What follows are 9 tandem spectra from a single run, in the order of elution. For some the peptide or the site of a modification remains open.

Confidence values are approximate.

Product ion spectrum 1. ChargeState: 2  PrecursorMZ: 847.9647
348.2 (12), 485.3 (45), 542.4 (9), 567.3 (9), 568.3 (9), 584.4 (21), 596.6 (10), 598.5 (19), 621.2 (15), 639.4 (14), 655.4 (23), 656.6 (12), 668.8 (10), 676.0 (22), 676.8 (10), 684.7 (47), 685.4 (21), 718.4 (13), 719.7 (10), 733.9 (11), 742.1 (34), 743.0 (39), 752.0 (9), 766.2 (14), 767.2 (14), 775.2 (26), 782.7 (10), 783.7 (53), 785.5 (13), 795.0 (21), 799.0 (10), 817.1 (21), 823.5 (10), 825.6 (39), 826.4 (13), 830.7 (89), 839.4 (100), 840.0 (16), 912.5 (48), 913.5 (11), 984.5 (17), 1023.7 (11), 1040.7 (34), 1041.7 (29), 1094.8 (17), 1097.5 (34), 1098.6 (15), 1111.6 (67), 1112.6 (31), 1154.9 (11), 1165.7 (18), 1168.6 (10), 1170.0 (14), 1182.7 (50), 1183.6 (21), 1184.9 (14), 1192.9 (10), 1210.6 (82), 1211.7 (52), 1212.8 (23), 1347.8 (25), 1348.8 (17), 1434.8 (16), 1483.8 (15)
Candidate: LVDK[Carbamidomethyl]AAQSNLIHSNK
P(correct): 0.40
Alternative assignments: [Carbamidomethyl]-LVDKAAQSNLIHSNK (confidence 0.25); LVD[Carbamidomethyl]KAAQSNLIHSNK (confidence 0.05)
The doubt is over which residue is modified.
Fragment matches for the first candidate: 348.2 (y3+) | 485.3 (y4+) | 567.3 (b5-NH3+) | 584.4 (b5+) | 598.5 (y5+) | 655.4 (b6+) | 684.7 (y12++) | 742.1 (y13++) | 783.7 (b7+) | 825.6 (y7+) | 839.4 (parent-H2O++) | 912.5 (y8+) | 913.5 (y8+ 13C) | 984.5 (b9+) | 1040.7 (y9+) | 1041.7 (y9+ 13C) | 1097.5 (b10+) | 1098.6 (b10+ 13C) | 1111.6 (y10+) | 1112.6 (y10+ 13C) | 1165.7 (y11-NH3+) | 1182.7 (y11+) | 1183.6 (y11+ 13C) | 1210.6 (b11+) | 1211.7 (b11+ 13C) | 1347.8 (b12+) | 1348.8 (b12+ 13C) | 1434.8 (b13+)

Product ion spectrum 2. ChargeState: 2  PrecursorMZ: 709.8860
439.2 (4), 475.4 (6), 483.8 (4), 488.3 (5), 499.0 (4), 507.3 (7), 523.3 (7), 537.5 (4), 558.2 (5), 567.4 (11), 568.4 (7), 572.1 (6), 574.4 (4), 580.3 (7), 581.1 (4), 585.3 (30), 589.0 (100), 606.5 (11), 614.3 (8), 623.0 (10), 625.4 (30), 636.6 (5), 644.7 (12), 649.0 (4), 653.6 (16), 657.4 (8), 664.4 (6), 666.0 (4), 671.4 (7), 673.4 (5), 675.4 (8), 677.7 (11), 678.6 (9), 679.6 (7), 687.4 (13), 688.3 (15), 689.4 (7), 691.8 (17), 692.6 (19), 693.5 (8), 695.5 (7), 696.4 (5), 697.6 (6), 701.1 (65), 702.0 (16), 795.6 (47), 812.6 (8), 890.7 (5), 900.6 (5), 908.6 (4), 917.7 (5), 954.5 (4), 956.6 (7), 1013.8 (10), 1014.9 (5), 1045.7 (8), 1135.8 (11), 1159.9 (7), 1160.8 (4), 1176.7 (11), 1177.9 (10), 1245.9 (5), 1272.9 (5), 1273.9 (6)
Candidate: IQ[Deamidated]YGGSVKPNNIK
P(correct): 0.99
Alternative assignments: none
Formula: C63H103N17O20; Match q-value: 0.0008; Protein: Triosephosphate isomerase (tpiA, A6QF83); Organism: Staphylococcus aureus; Residues the ladder does not order: G5-S6, V7-K8, N11-I12
Fragment matches: 488.3 (y4+) | 567.4 (y5-H2O+) | 585.3 (y5+) | 589.0 (y11++) | 644.7 (y12-H2O++) | 653.6 (y12++) | 688.3 (b7-H2O+) | 701.1 (parent-H2O++) | 795.6 (y7-NH3+) | 812.6 (y7+) | 956.6 (y9+) | 1013.8 (y10+) | 1014.9 (y10+ 13C) | 1045.7 (b10+) | 1176.7 (y11+) | 1177.9 (y11+ 13C) | 1272.9 (b12+)

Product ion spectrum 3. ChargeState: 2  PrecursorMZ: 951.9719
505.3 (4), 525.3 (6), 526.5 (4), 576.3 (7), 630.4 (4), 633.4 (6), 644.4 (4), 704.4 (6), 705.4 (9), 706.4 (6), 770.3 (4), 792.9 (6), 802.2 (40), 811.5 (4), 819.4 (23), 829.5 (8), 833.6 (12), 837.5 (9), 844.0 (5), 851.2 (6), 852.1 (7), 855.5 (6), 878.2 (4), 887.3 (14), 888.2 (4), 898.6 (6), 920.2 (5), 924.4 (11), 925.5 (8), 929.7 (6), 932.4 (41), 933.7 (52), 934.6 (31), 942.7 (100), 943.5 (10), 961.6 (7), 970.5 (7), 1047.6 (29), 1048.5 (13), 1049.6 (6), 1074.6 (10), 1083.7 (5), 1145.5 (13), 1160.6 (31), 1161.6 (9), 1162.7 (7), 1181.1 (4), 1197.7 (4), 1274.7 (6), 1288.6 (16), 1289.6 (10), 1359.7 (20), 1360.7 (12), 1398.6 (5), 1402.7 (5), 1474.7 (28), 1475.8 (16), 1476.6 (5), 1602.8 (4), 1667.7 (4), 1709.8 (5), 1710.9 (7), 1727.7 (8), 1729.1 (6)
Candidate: AIQTSQEAIQEAQASQ[Deamidated]AK
P(correct): 0.85
Alternative assignments: none
Formula: C78H131N23O32; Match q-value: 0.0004; Protein: Uncharacterized protein SAV0385 (SAV0385, P60854); Organism: Staphylococcus aureus; Residues the ladder does not order: A1-S5, A14-K18
Fragment matches: 505.3 (y5+) | 633.4 (y6+) | 704.4 (y7+) | 811.5 (b8-H2O+) | 829.5 (b8+) | 833.6 (y8+) | 924.4 (b9-H2O+) | 942.7 (b9+) | 943.5 (b9+ 13C) | 961.6 (y9+) | 1074.6 (y10+) | 1145.5 (y11+) | 1274.7 (y12+) | 1398.6 (b13+) | 1402.7 (y13+) | 1667.7 (b16-H2O+)

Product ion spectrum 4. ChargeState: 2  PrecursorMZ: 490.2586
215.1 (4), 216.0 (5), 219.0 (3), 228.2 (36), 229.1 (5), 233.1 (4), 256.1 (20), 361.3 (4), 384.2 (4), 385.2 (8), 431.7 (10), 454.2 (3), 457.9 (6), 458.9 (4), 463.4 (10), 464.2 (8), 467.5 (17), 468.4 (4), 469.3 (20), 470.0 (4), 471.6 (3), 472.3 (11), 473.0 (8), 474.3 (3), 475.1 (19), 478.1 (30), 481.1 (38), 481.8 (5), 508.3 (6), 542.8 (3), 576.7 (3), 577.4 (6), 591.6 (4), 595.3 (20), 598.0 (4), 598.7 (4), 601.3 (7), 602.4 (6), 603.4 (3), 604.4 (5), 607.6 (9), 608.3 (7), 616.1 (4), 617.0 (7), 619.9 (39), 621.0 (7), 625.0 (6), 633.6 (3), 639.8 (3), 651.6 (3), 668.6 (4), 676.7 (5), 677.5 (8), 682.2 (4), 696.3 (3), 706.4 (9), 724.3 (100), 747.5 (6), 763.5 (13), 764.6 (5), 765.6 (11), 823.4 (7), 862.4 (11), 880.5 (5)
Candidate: [Carbamidomethyl]-VVESFKDV
P(correct): 0.70
Alternative assignments: none
Fragment matches: 215.1 (y2-H2O+) | 228.2 (a2+) | 233.1 (y2+) | 256.1 (b2+) | 361.3 (y3+) | 385.2 (b3+) | 431.7 (b7++) | 454.2 (b4-H2O+) | 472.3 (b4+) | 481.1 (parent-H2O++) | 508.3 (y4+) | 595.3 (y5+) | 601.3 (b5-H2O+) | 706.4 (y6-H2O+) | 724.3 (y6+) | 747.5 (b6+) | 823.4 (y7+) | 862.4 (b7+)

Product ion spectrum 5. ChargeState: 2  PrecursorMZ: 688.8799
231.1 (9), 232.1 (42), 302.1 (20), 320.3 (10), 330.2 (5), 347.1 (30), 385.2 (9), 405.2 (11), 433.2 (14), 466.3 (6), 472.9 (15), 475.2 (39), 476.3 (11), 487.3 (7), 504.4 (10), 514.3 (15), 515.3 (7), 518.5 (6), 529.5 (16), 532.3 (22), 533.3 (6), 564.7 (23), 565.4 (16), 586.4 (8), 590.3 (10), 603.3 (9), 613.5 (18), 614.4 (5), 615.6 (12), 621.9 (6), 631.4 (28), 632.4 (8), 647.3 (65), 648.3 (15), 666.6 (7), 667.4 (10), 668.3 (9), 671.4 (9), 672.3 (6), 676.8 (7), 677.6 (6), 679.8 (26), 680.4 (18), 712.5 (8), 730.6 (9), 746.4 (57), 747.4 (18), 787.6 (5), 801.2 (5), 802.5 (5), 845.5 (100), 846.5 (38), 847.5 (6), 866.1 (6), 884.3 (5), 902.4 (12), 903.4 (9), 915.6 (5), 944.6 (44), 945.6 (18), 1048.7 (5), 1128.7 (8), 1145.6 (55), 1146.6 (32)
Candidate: FTALVVVGDKN[Deamidated]GR
P(correct): 0.99
Alternative assignments: none
Formula: C61H101N17O19; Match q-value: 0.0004; Protein: Small ribosomal subunit protein uS5 (rpsE, A6QJ75); Organism: Staphylococcus aureus; Residues the ladder does not order: T2-A3, G12-R13
Fragment matches: 231.1 (b2-H2O+) | 232.1 (y2+) | 302.1 (b3-H2O+) | 320.3 (b3+) | 330.2 (y3-NH3+) | 347.1 (y3+) | 405.2 (a4+) | 433.2 (b4+) | 472.9 (y9++) | 475.2 (y4+) | 476.3 (y4+ 13C) | 504.4 (a5+) | 514.3 (b5-H2O+) | 529.5 (y10++) | 532.3 (b5+) | 533.3 (b5+ 13C) | 590.3 (y5+) | 615.6 (y12++) | 631.4 (b6+) | 632.4 (b6+ 13C) | 647.3 (y6+) | 648.3 (y6+ 13C) | 679.8 (parent-H2O++) | 712.5 (b7-H2O+) | 730.6 (b7+) | 746.4 (y7+) | 747.4 (y7+ 13C) | 787.6 (b8+) | 845.5 (y8+) | 846.5 (y8+ 13C) | 902.4 (b9+) | 903.4 (b9+ 13C) | 944.6 (y9+) | 945.6 (y9+ 13C) | 1145.6 (b11+) | 1146.6 (b11+ 13C)

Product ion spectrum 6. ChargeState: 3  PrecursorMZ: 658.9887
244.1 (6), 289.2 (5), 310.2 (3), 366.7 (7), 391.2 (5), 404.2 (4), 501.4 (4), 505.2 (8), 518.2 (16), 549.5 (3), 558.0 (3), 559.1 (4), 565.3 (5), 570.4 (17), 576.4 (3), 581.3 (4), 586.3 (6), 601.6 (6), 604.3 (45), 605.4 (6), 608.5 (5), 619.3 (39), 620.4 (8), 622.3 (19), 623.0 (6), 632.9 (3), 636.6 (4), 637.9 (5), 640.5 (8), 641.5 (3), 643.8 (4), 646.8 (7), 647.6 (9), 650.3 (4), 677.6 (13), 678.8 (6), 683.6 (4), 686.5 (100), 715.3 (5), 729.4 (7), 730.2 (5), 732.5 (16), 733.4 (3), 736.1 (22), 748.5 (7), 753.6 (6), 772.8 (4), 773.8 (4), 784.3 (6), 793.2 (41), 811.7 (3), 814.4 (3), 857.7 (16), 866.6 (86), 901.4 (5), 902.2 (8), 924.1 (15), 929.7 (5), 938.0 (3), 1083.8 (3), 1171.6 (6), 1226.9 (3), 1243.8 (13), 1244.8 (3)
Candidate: [Carbamidomethyl]-ADFNVPLKDGEITNDNR
P(correct): 0.70
Alternative assignments: none
Fragment matches: 244.1 (b2+) | 289.2 (y2+) | 310.2 (y5++) | 366.7 (y6++) | 391.2 (b3+) | 404.2 (y3+) | 505.2 (b4+) | 518.2 (y4+) | 558.0 (b10++) | 581.3 (y10++) | 586.3 (b5-H2O+) | 604.3 (b5+) | 605.4 (b5+ 13C) | 619.3 (y5+) | 620.4 (y5+ 13C) | 622.3 (b11++) | 637.9 (y11++) | 677.6 (y12-H2O++) | 686.5 (y12++) | 729.4 (b13++) | 732.5 (y6+) | 733.4 (y6+ 13C) | 736.1 (y13++) | 793.2 (y14++) | 814.4 (b7+) | 857.7 (y15-H2O++) | 866.6 (y15++) | 924.1 (y16++) | 1243.8 (b11+) | 1244.8 (b11+ 13C)

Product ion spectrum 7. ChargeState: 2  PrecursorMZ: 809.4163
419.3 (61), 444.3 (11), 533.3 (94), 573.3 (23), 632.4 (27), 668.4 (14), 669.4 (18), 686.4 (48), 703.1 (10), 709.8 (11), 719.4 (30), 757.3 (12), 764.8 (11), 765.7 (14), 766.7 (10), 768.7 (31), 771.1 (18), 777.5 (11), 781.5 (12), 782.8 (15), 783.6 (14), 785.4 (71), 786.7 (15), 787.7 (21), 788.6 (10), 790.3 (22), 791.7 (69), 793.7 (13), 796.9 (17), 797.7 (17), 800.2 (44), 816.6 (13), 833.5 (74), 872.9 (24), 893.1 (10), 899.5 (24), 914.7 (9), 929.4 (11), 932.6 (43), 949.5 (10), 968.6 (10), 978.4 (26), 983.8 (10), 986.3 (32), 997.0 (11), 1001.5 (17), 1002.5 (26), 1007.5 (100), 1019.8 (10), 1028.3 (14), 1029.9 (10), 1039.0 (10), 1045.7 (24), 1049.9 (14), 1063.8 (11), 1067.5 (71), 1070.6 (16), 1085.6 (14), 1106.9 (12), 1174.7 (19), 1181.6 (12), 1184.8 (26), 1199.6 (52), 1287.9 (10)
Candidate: [Carbamidomethyl]-SGEIELVNSVNPFR
P(correct): 0.65
Alternative assignments: SGE[Carbamidomethyl]IELVNSVNPFR (confidence 0.05)
The doubt is over which residue is modified.
Fragment matches for the first candidate: 419.3 (y3+) | 444.3 (b4+) | 533.3 (y4+) | 573.3 (b5+) | 632.4 (y5+) | 668.4 (b6-H2O+) | 686.4 (b6+) | 719.4 (y6+) | 785.4 (b7+) | 800.2 (parent-H2O++) | 833.5 (y7+) | 899.5 (b8+) | 932.6 (y8+) | 968.6 (b9-H2O+) | 1045.7 (y9+) | 1067.5 (b10-H2O+) | 1085.6 (b10+) | 1174.7 (y10+) | 1181.6 (b11-H2O+) | 1199.6 (b11+) | 1287.9 (y11+)

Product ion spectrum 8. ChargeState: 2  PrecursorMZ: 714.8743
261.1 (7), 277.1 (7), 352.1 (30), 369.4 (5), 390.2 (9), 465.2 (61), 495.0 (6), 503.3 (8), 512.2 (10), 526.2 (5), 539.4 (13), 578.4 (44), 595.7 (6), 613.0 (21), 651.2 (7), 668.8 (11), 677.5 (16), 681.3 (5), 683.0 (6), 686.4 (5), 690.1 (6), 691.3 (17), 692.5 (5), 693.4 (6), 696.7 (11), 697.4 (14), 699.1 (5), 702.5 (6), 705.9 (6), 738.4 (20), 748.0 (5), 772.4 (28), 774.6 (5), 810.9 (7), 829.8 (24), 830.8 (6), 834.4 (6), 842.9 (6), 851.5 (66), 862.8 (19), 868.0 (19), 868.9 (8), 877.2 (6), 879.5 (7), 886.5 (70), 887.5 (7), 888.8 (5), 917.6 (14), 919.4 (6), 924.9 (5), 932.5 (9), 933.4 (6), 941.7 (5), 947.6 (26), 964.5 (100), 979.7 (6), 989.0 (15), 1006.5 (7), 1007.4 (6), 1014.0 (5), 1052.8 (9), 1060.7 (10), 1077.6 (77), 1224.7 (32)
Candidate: [Carbamidomethyl]-LLNNPELLLM[Oxidation]EG
P(correct): 0.45
Alternative assignments: none
Fragment matches: 352.1 (y3+) | 465.2 (y4+) | 512.2 (b4+) | 578.4 (y5+) | 691.3 (y6+) | 692.5 (y6+ 13C) | 705.9 (parent-H2O++) | 738.4 (b6+) | 834.4 (b7-NH3+) | 851.5 (b7+) | 917.6 (y8+) | 947.6 (b8-NH3+) | 964.5 (b8+) | 1060.7 (b9-NH3+) | 1077.6 (b9+) | 1224.7 (b10+)

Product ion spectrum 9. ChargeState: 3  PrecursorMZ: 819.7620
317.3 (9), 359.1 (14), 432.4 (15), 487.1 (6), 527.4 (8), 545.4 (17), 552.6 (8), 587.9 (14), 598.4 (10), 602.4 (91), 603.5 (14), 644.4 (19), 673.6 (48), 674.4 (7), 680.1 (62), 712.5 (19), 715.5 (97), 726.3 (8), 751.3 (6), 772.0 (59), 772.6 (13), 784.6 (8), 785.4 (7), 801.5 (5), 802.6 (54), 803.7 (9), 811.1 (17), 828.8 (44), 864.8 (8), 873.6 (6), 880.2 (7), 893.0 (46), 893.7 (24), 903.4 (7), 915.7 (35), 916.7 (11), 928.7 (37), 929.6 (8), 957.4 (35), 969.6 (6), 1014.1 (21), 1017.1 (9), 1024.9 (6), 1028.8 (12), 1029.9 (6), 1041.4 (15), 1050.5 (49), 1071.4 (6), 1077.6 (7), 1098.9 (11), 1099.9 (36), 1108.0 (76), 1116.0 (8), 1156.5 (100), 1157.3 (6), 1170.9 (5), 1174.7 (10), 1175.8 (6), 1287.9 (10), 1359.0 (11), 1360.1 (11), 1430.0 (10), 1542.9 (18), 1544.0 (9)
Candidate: [Carbamidomethyl]-SVDPAANPYMALAAILEAGLDGIK
P(correct): 0.60
Alternative assignments: SVD[Carbamidomethyl]PAANPYMALAAILEAGLDGIK (confidence 0.05)
The doubt is over which residue is modified.
Fragment matches for the first candidate: 317.3 (y3+) | 432.4 (y4+) | 527.4 (b5+) | 545.4 (y5+) | 552.6 (b10++) | 587.9 (b11++) | 598.4 (b6+) | 602.4 (y6+) | 603.5 (y6+ 13C) | 644.4 (b12++) | 673.6 (y7+) | 680.1 (b13++) | 712.5 (b7+) | 715.5 (b14++) | 772.0 (b15++) | 784.6 (y8-H2O+) | 802.6 (y8+) | 803.7 (y8+ 13C) | 828.8 (b16++) | 864.8 (y17-H2O++) | 873.6 (y17++) | 893.0 (b17++) | 915.7 (y9+) | 916.7 (y9+ 13C) | 928.7 (b18++) | 957.4 (b19++) | 1028.8 (y10+) | 1029.9 (y10+ 13C) | 1041.4 (y21-H2O++) | 1050.5 (y21++) | 1071.4 (b21++) | 1098.9 (y22-H2O++) | 1099.9 (b22++ or y11+) | 1108.0 (y22++) | 1156.5 (b23++) | 1157.3 (y23++) | 1170.9 (y12+) | 1174.7 (b11+) | 1175.8 (b11+ 13C) | 1287.9 (b12+) | 1430.0 (b14+) | 1542.9 (b15+) | 1544.0 (b15+ 13C)

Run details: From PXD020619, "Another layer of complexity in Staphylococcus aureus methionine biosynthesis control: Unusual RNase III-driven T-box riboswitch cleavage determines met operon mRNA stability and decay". This one is from Staphylococcus aureus subsp. aureus str. Newman. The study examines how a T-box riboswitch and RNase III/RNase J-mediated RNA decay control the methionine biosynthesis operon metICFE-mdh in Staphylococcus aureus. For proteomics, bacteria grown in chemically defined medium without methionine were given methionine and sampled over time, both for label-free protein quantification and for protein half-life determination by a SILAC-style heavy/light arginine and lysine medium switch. The sample: strain: Newman; material: cells; medium: chemically defined medium without methionine; treatment: methionine addition after methionine deprivation; dose: 10 mM methionine; time: 60 min after methionine addition; method: Orbitrap Elite, label-free. Peptides were produced with trypsin as the protease. Frag. method: CID. Fragment m/z values are accurate only to about 0.5.